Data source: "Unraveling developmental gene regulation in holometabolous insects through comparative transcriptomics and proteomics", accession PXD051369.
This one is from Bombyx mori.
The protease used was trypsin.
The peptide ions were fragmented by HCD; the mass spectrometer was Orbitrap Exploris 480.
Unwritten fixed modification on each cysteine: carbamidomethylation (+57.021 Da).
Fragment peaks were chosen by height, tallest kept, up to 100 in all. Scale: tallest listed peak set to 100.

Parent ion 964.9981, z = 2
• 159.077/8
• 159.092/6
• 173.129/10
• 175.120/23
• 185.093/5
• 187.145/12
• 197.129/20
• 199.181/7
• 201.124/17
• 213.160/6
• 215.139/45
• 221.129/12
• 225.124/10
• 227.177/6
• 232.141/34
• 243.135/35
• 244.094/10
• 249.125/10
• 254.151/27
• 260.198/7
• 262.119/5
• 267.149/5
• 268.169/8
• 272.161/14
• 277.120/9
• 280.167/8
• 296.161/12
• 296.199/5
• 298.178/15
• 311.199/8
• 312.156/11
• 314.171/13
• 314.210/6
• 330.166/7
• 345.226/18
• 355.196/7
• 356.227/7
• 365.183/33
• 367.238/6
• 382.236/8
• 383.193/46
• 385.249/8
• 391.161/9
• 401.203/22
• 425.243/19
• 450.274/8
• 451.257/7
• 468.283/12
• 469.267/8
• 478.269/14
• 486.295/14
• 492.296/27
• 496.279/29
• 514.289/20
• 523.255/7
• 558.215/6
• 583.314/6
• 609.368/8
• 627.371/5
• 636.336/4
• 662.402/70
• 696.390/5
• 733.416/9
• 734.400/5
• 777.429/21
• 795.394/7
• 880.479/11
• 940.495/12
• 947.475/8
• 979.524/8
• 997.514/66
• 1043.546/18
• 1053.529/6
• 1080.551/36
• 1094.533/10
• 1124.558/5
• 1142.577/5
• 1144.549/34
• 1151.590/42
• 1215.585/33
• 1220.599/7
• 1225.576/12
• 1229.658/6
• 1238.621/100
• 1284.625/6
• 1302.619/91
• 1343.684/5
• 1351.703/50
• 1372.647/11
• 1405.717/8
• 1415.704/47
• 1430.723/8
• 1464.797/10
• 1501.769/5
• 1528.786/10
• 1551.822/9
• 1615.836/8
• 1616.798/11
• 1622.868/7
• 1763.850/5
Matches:
1. ELASLLSAM(+15.99)GYDGLFLGR (very strong)
Molecular formula: C86H137N21O27S | Explained intensity: 68% | Bonds covered: 15 of 17 | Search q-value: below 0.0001 | Precursor neutral mass: 1927.982 Da
Fragment ions: y1 (175.120); y2 (232.141); y3 (345.226); y4 (492.296); y6 (662.402); y7 (777.429); y8 (940.495); y9 (997.514); y10 (1144.549); y11 (1215.585); y12 (1302.619); y13 (1415.704); y14 (1528.786); b2 (243.135); b3 (314.171); b4 (401.203); b5 (514.289); b6 (627.371); y10-CH4SO (1080.551); y11-CH4SO (1151.590); y12-CH4SO (1238.621); y13-CH4SO (1351.703); y14-CH4SO (1464.797); y15-CH4SO (1551.822); y16-CH4SO (1622.868); b2-H2O (225.124); b3-H2O (296.161); b4-H2O (383.193); b5-H2O (496.279); b6-H2O (609.368); b7-H2O (696.390); a2 (215.139); a5 (486.295); int AS (159.077); int SL-CO (173.129); int LL-CO (199.181); int SL (201.124); int LL (227.177); int LAS-H2O (254.151); int LAS (272.161); int SLL-H2O (296.199); int SLL (314.210)